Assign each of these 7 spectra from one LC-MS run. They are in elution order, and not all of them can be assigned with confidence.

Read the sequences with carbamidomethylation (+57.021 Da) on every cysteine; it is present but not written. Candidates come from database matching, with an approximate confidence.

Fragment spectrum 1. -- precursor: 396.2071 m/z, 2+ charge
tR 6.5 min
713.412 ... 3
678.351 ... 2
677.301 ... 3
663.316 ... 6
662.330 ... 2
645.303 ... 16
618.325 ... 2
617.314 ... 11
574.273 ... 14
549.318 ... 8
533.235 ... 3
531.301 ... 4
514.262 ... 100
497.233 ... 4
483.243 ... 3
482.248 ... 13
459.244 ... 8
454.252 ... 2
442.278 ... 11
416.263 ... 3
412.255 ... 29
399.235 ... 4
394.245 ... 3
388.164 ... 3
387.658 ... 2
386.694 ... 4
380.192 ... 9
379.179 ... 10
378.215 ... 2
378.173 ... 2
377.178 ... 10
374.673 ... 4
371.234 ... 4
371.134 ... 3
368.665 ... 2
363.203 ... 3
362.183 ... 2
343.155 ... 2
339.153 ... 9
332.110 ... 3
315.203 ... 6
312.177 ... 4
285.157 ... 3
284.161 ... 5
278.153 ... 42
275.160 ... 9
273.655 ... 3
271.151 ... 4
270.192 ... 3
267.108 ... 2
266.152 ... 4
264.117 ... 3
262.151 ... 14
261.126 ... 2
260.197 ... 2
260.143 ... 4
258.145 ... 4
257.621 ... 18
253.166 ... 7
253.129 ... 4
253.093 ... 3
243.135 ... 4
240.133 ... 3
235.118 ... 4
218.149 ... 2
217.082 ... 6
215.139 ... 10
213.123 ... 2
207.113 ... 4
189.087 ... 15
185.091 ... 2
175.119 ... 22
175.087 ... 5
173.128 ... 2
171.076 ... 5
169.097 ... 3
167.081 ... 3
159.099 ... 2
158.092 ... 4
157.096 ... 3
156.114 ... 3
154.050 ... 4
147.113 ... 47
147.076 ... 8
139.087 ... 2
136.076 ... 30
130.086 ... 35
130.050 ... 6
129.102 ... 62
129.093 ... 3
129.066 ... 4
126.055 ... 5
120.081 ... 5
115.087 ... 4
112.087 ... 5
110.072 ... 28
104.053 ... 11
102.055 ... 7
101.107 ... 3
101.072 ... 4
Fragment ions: 147.11 -> y1 +K; 278.15 -> y2 +M; 285.16 -> b3 +NAV; 514.26 -> b6 +ASA; 645.30 -> b7 +M; 129.10 -> y1-H2O; 130.09 -> y1-NH3; 260.14 -> y2-H2O; 261.13 -> y2-NH3; 497.23 -> b6-NH3; 158.09 -> a2; 240.13 -> internal VAS-H2O; 258.15 -> internal VAS; 101.11 -> Imm-K; 104.05 -> Imm-M
Interpretation: NAVASAMK
Chance of being right: 55%
Could also be: anything else, probability 45%

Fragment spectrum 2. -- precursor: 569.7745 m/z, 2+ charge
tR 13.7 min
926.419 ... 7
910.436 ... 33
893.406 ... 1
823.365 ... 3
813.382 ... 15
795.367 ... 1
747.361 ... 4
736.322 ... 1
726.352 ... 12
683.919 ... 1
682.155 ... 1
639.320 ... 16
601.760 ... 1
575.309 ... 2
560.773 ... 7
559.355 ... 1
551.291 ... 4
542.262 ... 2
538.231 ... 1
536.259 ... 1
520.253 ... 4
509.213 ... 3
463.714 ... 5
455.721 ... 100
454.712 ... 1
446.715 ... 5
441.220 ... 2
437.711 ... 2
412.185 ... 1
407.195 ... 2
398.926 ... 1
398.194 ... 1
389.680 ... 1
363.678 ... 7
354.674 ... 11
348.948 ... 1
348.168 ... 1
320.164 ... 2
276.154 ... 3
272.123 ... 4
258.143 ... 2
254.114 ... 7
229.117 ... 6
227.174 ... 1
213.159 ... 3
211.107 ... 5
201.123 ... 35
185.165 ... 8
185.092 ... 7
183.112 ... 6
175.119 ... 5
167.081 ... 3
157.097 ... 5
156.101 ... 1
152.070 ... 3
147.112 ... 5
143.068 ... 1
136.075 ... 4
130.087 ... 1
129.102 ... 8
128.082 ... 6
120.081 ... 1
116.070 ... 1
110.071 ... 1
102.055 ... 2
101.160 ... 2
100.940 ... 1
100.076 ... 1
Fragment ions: 175.12 -> y1 +R; 441.22 -> y3 +HE; 542.26 -> y4 +T; 639.32 -> y5 +P; 320.16 -> y5²⁺; 726.35 -> y6 +S; 363.68 -> y6²⁺; 813.38 -> y7 +S; 407.20 -> y7²⁺; 910.44 -> y8 +P; 455.72 -> y8²⁺; 229.12 -> b2 +EV; 354.67 -> y6-H2O²⁺; 795.37 -> y7-H2O; 398.19 -> y7-H2O²⁺; 893.41 -> y8-NH3; 446.72 -> y8-H2O²⁺; 211.11 -> b2-H2O; 102.06 -> a1; 201.12 -> a2; 560.77 -> precursor-H2O²⁺; 157.10 -> internal PS-CO; 167.08 -> internal PS-H2O; 185.09 -> internal PS; 254.11 -> internal PSS-H2O; 272.12 -> internal PSS; 110.07 -> Imm-H
Interpretation: EVPSSPTHER
Chance of being right: 90%

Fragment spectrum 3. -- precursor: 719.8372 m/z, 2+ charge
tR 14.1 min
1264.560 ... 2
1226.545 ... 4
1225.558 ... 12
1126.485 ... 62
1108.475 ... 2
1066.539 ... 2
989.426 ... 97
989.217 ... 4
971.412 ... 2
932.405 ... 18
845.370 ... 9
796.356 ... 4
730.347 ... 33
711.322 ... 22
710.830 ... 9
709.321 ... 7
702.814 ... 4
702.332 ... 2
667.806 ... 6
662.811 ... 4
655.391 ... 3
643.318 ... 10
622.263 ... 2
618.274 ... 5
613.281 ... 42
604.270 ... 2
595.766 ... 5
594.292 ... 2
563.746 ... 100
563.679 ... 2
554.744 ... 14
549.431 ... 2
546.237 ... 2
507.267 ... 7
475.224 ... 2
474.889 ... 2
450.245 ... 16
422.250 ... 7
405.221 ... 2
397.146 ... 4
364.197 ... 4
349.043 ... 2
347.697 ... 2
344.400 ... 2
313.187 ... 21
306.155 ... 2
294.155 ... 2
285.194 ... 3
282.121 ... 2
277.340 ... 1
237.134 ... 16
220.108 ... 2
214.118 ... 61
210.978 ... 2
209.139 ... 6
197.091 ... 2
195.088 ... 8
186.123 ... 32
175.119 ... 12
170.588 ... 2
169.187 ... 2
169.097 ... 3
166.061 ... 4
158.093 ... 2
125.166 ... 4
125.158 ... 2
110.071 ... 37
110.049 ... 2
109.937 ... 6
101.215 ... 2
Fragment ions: 175.12 -> y1 +R; 475.22 -> y4 +NGE; 643.32 -> y6 +PA; 730.35 -> y7 +S; 845.37 -> y8 +D; 932.41 -> y9 +S; 989.43 -> y10 +G; 1126.49 -> y11 +H; 563.75 -> y11²⁺; 1225.56 -> y12 +V; 613.28 -> y12²⁺; 662.81 -> y13²⁺ +V; 214.12 -> b2 +NV; 313.19 -> b3 +V; 450.25 -> b4 +H; 507.27 -> b5 +G; 709.32 -> b7 +SD; 796.36 -> b8 +S; 1264.56 -> b13; 158.09 -> y1-NH3; 971.41 -> y10-H2O; 1108.48 -> y11-H2O; 554.74 -> y11-H2O²⁺; 604.27 -> y12-H2O²⁺; 197.09 -> b2-NH3; 186.12 -> a2; 285.19 -> a3; 422.25 -> a4; 710.83 -> precursor-H2O²⁺; 711.32 -> precursor-NH3²⁺; 169.10 -> internal PA; 195.09 -> internal HG; 209.14 -> internal VH-CO; 237.13 -> internal VH; 282.12 -> internal HGS; 294.16 -> internal VHG; 397.15 -> internal HGSD; 110.07 -> Imm-H
Interpretation: NVVHGSDSPANGER
Chance of being right: 99%

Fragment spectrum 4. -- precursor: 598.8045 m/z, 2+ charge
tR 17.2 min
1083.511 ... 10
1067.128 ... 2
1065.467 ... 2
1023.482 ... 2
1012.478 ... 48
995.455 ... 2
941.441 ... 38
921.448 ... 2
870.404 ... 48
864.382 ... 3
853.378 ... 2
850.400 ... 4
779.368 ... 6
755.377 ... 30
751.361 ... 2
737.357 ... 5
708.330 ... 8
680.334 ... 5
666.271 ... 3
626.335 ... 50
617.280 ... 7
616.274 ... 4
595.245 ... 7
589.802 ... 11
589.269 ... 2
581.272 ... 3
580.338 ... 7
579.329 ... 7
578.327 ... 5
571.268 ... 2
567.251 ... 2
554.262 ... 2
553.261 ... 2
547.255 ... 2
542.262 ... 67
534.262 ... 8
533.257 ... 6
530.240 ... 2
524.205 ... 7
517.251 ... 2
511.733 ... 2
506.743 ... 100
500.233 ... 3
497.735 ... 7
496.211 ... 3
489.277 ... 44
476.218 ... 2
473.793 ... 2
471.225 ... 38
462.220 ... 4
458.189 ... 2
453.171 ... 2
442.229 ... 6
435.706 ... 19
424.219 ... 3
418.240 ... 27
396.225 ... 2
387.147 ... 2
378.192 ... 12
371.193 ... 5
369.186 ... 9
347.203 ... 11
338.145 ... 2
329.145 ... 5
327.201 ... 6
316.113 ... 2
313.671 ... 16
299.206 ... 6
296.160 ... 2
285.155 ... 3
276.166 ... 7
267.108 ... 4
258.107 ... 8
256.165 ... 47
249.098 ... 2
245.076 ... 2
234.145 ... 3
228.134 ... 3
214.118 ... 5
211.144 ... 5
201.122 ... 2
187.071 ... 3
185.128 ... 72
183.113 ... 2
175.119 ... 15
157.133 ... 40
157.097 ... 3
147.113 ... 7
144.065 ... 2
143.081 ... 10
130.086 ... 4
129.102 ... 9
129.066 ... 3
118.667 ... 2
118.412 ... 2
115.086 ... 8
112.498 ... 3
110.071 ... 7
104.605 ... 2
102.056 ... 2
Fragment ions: 175.12 -> y1 +R; 276.17 -> y2 +T; 347.20 -> y3 +A; 418.24 -> y4 +A; 489.28 -> y5 +A; 626.34 -> y6 +H; 313.67 -> y6²⁺; 755.38 -> y7 +E; 378.19 -> y7²⁺; 870.40 -> y8 +D; 435.71 -> y8²⁺; 941.44 -> y9 +A; 471.23 -> y9²⁺; 1012.48 -> y10 +A; 506.74 -> y10²⁺; 1083.51 -> y11 +A; 542.26 -> y11²⁺; 185.13 -> b2 +LA; 256.17 -> b3 +A; 327.20 -> b4 +A; 442.23 -> b5 +D; 571.27 -> b6 +E; 708.33 -> b7 +H; 779.37 -> b8 +A; 850.40 -> b9 +A; 921.45 -> b10 +A; 369.19 -> y7-H2O²⁺; 853.38 -> y8-NH3; 462.22 -> y9-H2O²⁺; 995.46 -> y10-NH3; 497.74 -> y10-H2O²⁺; 533.26 -> y11-H2O²⁺; 424.22 -> b5-H2O; 553.26 -> b6-H2O; 157.13 -> a2; 299.21 -> a4; 680.33 -> a7; 589.80 -> precursor-H2O²⁺; 115.09 -> internal AA-CO; 143.08 -> internal AA; 187.07 -> internal AD; 214.12 -> internal AAA; 245.08 -> internal DE; 249.10 -> internal EH-H2O; 258.11 -> internal AAD; 267.11 -> internal EH; 316.11 -> internal ADE; 329.15 -> internal AAAD; 338.15 -> internal EHA; 387.15 -> internal AADE; 453.17 -> internal ADEH; 102.06 -> Imm-E; 110.07 -> Imm-H
Interpretation: LAAADEHAAATR
Chance of being right: 99%

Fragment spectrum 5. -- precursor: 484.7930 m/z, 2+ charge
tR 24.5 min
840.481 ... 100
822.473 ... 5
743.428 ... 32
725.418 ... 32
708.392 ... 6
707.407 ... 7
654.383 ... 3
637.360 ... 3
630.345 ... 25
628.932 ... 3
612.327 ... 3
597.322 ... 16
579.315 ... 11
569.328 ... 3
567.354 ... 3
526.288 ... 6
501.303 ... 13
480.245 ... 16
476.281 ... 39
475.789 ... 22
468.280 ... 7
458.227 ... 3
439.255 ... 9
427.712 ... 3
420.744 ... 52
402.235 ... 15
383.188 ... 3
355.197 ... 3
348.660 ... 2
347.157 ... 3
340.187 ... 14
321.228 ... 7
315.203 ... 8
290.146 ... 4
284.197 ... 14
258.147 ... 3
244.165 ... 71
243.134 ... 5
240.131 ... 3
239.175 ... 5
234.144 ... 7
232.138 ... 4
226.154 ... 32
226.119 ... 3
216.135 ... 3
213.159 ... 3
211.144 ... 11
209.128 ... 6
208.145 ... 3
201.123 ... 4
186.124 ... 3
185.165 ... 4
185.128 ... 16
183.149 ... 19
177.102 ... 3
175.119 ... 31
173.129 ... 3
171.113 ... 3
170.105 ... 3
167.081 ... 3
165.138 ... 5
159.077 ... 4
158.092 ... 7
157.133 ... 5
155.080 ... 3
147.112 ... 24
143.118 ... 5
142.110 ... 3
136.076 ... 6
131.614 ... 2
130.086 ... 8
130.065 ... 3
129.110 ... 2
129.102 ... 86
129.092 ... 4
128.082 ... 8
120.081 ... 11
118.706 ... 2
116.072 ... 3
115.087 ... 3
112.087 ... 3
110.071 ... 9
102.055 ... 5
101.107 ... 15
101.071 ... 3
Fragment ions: 147.11 -> y1 +K; 244.17 -> y2 +P; 315.20 -> y3 +A; 402.24 -> y4 +S; 501.30 -> y5 +V; 630.35 -> y6 +E; 743.43 -> y7 +L; 840.48 -> y8 +P; 420.74 -> y8²⁺; 226.15 -> b2 +KP; 468.28 -> b4 +LE; 567.35 -> b5 +V; 654.38 -> b6 +S; 725.42 -> b7 +A; 822.47 -> b8 +P; 129.10 -> y1-H2O; 130.09 -> y1-NH3; 208.15 -> b2-H2O; 209.13 -> b2-NH3; 321.23 -> b3-H2O; 637.36 -> b6-NH3; 707.41 -> b7-H2O; 708.39 -> b7-NH3; 101.11 -> a1; 475.79 -> precursor-H2O²⁺; 476.28 -> precursor-NH3²⁺; 159.08 -> internal SA; 183.15 -> internal PL-CO; 211.14 -> internal PL; 243.13 -> internal LE; 258.15 -> internal VSA; 340.19 -> internal PLE; 355.20 -> internal VSAP; 439.26 -> internal PLEV; 526.29 -> internal PLEVS; 597.32 -> internal PLEVSA; 102.06 -> Imm-E
Interpretation: KPLEVSAPK
Chance of being right: 99%

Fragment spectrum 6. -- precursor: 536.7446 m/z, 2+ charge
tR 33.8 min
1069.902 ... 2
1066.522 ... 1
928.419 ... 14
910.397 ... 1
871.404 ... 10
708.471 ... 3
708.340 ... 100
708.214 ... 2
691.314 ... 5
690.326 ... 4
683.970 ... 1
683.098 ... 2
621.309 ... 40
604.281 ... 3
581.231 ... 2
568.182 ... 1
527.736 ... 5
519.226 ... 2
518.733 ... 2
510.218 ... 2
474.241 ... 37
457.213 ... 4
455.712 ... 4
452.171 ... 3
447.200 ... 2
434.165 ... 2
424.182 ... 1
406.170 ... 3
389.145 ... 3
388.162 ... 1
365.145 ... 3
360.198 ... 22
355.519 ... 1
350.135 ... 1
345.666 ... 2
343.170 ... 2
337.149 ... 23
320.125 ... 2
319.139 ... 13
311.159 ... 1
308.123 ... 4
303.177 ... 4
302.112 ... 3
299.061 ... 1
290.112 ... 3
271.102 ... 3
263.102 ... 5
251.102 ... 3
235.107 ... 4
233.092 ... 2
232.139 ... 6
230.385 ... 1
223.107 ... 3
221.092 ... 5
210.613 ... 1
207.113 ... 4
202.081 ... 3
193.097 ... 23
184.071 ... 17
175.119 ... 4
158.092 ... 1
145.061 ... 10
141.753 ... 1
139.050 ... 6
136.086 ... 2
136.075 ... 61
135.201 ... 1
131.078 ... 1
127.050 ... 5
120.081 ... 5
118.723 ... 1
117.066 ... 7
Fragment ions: 175.12 -> y1 +R; 232.14 -> y2 +G; 303.18 -> y3 +A; 360.20 -> y4 +G; 474.24 -> y5 +N; 621.31 -> y6 +F; 311.16 -> y6²⁺; 708.34 -> y7 +S; 871.40 -> y8 +Y; 928.42 -> y9 +G; 145.06 -> b2 +GS; 202.08 -> b3 +G; 365.15 -> b4 +Y; 158.09 -> y1-NH3; 343.17 -> y4-NH3; 457.21 -> y5-NH3; 604.28 -> y6-NH3; 690.33 -> y7-H2O; 691.31 -> y7-NH3; 345.67 -> y7-H2O²⁺; 455.71 -> y9-H2O²⁺; 127.05 -> b2-H2O; 184.07 -> b3-H2O; 434.17 -> b5-H2O; 581.23 -> b6-H2O; 117.07 -> a2; 337.15 -> a4; 527.74 -> precursor-H2O²⁺; 193.10 -> internal GY-CO; 207.11 -> internal SF-CO; 221.09 -> internal GY; 223.11 -> internal YS-CO; 233.09 -> internal YS-H2O; 235.11 -> internal SF; 251.10 -> internal YS; 290.11 -> internal SGY-H2O; 308.12 -> internal SGY; 319.14 -> internal FNG; 406.17 -> internal SFNG; 120.08 -> Imm-F; 136.08 -> Imm-Y
Interpretation: GSGYSFNGAGR
Chance of being right: 99%

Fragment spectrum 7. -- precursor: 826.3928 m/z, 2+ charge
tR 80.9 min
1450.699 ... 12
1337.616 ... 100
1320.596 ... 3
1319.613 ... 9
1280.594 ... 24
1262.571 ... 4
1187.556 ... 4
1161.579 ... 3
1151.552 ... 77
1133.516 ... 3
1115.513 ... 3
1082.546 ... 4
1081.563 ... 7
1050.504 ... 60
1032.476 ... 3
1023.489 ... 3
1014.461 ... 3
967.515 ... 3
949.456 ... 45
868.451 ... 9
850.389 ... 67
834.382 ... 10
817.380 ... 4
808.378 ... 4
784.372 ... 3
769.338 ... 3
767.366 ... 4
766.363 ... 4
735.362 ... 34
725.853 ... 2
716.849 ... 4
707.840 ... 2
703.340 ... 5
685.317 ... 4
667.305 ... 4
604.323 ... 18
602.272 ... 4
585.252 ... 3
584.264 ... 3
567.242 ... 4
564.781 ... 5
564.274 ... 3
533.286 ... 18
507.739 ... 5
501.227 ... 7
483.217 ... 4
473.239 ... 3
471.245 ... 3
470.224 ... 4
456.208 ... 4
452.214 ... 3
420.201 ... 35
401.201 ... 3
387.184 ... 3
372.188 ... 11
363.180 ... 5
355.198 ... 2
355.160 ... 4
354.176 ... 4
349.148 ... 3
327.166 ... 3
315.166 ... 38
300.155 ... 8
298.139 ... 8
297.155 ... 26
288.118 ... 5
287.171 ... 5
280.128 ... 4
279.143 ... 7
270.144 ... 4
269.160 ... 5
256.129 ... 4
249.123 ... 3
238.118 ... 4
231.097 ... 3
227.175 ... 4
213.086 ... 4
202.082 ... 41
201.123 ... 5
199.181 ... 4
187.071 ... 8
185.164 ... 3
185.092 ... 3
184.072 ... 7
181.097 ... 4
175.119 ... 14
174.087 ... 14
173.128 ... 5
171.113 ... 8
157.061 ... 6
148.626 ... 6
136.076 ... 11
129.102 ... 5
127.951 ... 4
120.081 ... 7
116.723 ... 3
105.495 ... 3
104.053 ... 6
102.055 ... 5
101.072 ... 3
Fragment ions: 175.12 -> y1 +R; 363.18 -> y3 +GM; 420.20 -> y4 +G; 533.29 -> y5 +I; 604.32 -> y6 +A; 735.36 -> y7 +M; 850.39 -> y8 +D; 949.46 -> y9 +V; 1050.50 -> y10 +T; 1151.55 -> y11 +T; 1280.59 -> y12 +E; 1337.62 -> y13 +G; 1450.70 -> y14 +L; 725.85 -> y14²⁺; 202.08 -> b2 +NS; 315.17 -> b3 +L; 372.19 -> b4 +G; 501.23 -> b5 +E; 602.27 -> b6 +T; 1319.61 -> y13-H2O; 1320.60 -> y13-NH3; 716.85 -> y14-H2O²⁺; 184.07 -> b2-H2O; 297.16 -> b3-H2O; 298.14 -> b3-NH3; 354.18 -> b4-H2O; 355.16 -> b4-NH3; 483.22 -> b5-H2O; 584.26 -> b6-H2O; 585.25 -> b6-NH3; 685.32 -> b7-H2O; 174.09 -> a2; 287.17 -> a3; 817.38 -> precursor-H2O²⁺; 171.11 -> internal LG; 173.13 -> internal SL-CO; 187.07 -> internal GE; 201.12 -> internal SL; 213.09 -> internal ET-H2O; 231.10 -> internal ET; 288.12 -> internal GET; 300.16 -> internal LGE; 387.18 -> internal SLGE; 401.20 -> internal LGET; 102.06 -> Imm-E; 104.05 -> Imm-M
Interpretation: NSLGETTVDMAIGGMR
Chance of being right: 99%

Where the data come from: The sample under study is from Marchantia polymorpha. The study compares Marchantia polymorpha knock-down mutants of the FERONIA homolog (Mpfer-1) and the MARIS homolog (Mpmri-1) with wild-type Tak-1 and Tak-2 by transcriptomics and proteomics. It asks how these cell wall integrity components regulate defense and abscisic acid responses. Recorded for this sample: run type: fraction series; material: thallus with rhizoids; pooled conditions: Tak-1, Tak-2, Mpfer-1, Mpmri-1; extract: strong cation exchange fractionation; fraction: SCX fraction 7. Proteins were proteolysed with trypsin. Spectra from Q Exactive Plus, fragmentation method HCD.